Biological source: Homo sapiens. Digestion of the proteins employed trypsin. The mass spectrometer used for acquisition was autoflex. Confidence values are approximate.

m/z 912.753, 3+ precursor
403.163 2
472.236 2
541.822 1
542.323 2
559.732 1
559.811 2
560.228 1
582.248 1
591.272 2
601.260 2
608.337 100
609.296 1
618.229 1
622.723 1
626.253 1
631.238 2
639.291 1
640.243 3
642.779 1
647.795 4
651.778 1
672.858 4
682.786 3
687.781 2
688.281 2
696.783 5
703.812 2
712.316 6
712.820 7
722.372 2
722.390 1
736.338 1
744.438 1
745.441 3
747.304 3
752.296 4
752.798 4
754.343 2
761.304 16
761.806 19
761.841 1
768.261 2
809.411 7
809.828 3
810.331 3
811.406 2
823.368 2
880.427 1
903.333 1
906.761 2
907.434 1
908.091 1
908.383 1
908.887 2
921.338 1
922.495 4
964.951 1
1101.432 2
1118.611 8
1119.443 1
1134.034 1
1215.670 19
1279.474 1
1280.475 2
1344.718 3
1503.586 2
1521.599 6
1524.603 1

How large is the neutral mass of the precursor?
A neutral mass of 2735.237 Da follows from (m/z − 1.00728) × 3.

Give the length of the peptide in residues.
It contains 24 residues.

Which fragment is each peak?
403.163,internal C(cam)LE
472.236,y5+
559.811,y11++
560.228,b9++
601.260,internal PTC(cam)LE
608.337,y12++
609.296,y6+
631.238,b10-H2O++
640.243,b10++
647.795,b11-H3PO4++
672.858,y13++
687.781,b11-H2O++
688.281,b11-H2O++ 13C
696.783,b11++
712.316,b12-H3PO4++
712.820,b12-H3PO4++ 13C
722.372,y7+
736.338,b6-H2O+
752.296,b12-H2O++
752.798,b12-NH3++
754.343,b6+
761.304,b12++
761.806,b12++ 13C
809.411,y8+
809.828,b13++
810.331,b13++ 13C
823.368,b7-H3PO4+
903.333,b7-H2O+
906.761,p-H2O+++
921.338,b7+
922.495,y9+
1101.432,b9-H2O+
1118.611,y11+
1119.443,b9+
1215.670,y12+
1279.474,b10+
1280.475,b10+ 13C
1344.718,y13+
1503.586,b12-H2O+
1521.599,b12+

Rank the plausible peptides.
1. EPHLNYS(ph)PTC(cam)LEPPVLSIHPGAID 99%

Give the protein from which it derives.
Immunoglobulin superfamily member 3 (IGSF3, O75054), residues 1171 to 1194.

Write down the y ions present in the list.
y5, y6, y7, y8, y9, y11, y12 and y13.

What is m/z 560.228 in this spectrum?
m/z 560.228: b9++, the first 9 residues (EPHLNYSPT), charge 2+.